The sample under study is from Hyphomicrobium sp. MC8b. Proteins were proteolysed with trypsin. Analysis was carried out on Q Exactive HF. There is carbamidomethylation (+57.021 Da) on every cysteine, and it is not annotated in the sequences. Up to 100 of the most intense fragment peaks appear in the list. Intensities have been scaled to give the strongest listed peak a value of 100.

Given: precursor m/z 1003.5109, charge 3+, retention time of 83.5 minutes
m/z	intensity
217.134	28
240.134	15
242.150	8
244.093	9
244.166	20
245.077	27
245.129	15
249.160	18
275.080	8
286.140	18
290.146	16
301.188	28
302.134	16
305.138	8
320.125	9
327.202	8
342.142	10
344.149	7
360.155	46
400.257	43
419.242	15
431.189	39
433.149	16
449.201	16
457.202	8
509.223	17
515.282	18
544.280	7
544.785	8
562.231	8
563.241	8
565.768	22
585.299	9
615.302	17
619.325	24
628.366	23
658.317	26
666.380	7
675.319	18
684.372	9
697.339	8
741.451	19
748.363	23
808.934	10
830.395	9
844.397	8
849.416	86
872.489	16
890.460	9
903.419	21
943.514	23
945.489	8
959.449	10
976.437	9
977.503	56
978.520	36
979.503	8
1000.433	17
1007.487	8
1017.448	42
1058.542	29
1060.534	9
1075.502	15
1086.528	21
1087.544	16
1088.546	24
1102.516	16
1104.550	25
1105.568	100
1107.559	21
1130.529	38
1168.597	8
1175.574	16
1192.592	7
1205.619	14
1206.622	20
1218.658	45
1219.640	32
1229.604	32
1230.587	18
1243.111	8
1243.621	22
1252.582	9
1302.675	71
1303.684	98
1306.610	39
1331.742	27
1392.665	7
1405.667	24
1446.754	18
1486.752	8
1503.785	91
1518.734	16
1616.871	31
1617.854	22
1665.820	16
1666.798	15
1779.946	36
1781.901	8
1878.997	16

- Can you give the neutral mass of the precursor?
  From (m/z − 1.00728) × 3 we get 3007.511 Da.

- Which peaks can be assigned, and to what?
  y3+ at 419.242, y5+ at 619.325, y6+ at 748.363, y7+ at 849.416, y8+ at 977.503, y9+ at 1105.568, y10+ at 1218.658, y11+ at 1331.742, y11++ at 666.380, y12+ at 1446.754, y13+ at 1503.785, y14+ at 1616.871, y14++ at 808.934, y15+ at 1779.946, y15++ at 890.460, y16+ at 1878.997, b4+ at 433.149, b9+ at 1017.448, b9++ at 509.223, b10+ at 1130.529, b10++ at 565.768, b11+ at 1229.604, b11++ at 615.302, b12+ at 1392.665, y9-H2O+ at 1087.544, y9-NH3+ at 1088.546, y9-H2O++ at 544.280, y9-NH3++ at 544.785, y13-NH3+ at 1486.752, b9-NH3+ at 1000.433, b15-H2O++ at 830.395, b18-H2O++ at 1007.487, a3+ at 245.129, internal IQ at 242.150, internal NC at 275.080, internal IGD at 286.140, internal TEA at 302.134, internal NIV at 327.202, internal YIGD at 449.201, internal NDNI at 457.202

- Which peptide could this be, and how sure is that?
  1. SANCLKNDNIVYIGDLIQKTEAEMLR | 0.99

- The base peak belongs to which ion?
  At m/z 1105.568: y9+, corresponding to the last 9 residues (QKTEAEMLR), charge 1+.

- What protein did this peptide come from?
  DNA-directed RNA polymerase subunit alpha (rpoA, A0A1I7NCP4, Hyphomicrobium facile), residues 269 to 294 (other genes whose proteins hold it: 1).

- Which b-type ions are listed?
  b4, b9, b10, b11 and b12.